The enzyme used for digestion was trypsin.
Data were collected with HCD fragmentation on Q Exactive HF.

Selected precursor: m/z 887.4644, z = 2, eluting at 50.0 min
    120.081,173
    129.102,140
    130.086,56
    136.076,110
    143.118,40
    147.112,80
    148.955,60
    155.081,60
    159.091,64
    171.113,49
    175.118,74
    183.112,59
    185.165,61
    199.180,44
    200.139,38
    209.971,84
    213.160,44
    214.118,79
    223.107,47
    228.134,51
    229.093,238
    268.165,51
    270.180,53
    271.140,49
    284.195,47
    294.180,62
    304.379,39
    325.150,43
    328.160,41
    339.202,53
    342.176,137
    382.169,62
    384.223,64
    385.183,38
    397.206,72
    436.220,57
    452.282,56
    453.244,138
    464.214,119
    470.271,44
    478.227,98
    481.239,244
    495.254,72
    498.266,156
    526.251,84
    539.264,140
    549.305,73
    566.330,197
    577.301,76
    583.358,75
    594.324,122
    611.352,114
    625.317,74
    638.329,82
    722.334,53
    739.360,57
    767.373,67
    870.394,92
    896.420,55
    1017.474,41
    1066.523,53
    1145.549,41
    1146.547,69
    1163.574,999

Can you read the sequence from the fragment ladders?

The 2+ precursor at m/z 887.4644 corresponds to a neutral mass of 1772.914 Da.

Beginning at water plus a proton (19.018), read the y ions from the C-terminus:
y1 147.112: +128.094 = K
y2 294.180: +147.068 = F
y4 539.264: +245.084 = possibly M + N
y5 638.329: +99.065 = V
y6 767.373: +129.044 = E
y7 896.420: +129.047 = E
y9 1066.523: +170.103 = possibly A + V, or G + L/I
y10 1163.574: +97.051 = P
Gap from the last y ion to MH+: 610.35 = an unread stretch

b series, N-terminal end first, starting from the mass of a proton (1.007):
b2 171.113: +170.106 = possibly A + V, or G + L/I
b3 270.180: +99.067 = V
b4 384.223: +114.043 = N
b5 498.266: +114.043 = N
b6 611.352: +113.086 = L/I

Partial sequence: [170.106]VNNLP[170.103]EEV[245.084]FK. L is written for L/I.

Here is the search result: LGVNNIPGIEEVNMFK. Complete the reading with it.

170.106 = LG (calculated 170.106)
170.103 = GI (calculated 170.106)
245.084 = NM (calculated 245.083)
Calculated mass 1772.913 Da; observed 1772.914 Da.

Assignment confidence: secure
Explained peaks: 120.08 = imm F, 129.10 = y1-H2O, 130.09 = y1-NH3, 143.12 = a2, 147.11 = y1, 155.08 = internal-PG, 171.11 = b2, 200.14 = internal-NI-CO, 214.12 = internal-VN, 228.13 = internal-NI, 229.09 = internal-NN, 268.17 = internal-IPG, 270.18 = b3, 271.14 = internal-GVN, 294.18 = y2, 328.16 = internal-VNN, 342.18 = internal-NNI, 384.22 = b4, 385.18 = internal-GVNN, 397.21 = internal-PGIE, 470.27 = a5, 481.24 = b5-NH3, 498.27 = b5, 526.25 = internal-PGIEE, 539.26 = y4, 583.36 = a6, 594.32 = b6-NH3, 611.35 = b6, 625.32 = internal-PGIEEV, 638.33 = y5, 767.37 = y6, 896.42 = y7, 1066.52 = y9, 1146.55 = y10-NH3, 1163.57 = y10